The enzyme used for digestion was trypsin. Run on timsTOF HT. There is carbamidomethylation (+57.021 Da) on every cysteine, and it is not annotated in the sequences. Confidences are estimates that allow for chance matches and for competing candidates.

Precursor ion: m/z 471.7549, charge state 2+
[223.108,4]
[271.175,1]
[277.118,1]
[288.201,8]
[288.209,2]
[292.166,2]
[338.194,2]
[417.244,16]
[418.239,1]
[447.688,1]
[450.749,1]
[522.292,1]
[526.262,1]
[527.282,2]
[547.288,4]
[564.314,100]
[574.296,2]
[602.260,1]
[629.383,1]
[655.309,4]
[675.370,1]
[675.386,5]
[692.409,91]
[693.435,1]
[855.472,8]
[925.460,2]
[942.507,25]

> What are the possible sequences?
SYKFEIR (99%)

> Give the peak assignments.
564.314 = y4, 692.409 = y5, 942.507 = p, 417.244 = y3, 288.201 = y2, 855.472 = y6, 675.386 = y5-NH3, 223.108 = a2, 547.288 = y4-NH3, 655.309 = b5, 338.194 = y5-NH3++, 292.166 = int YK, 526.262 = b4, 271.175 = y2-NH3, 277.118 = int FE

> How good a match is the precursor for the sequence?
The calculated value is m/z 471.7558, and the resulting error is -1.9 ppm.

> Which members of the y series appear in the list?
y2, y3, y4, y5 and y6.

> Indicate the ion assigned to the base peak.
m/z 564.314 is due to y4, that is, the last 4 residues (FEIR), charge 1+.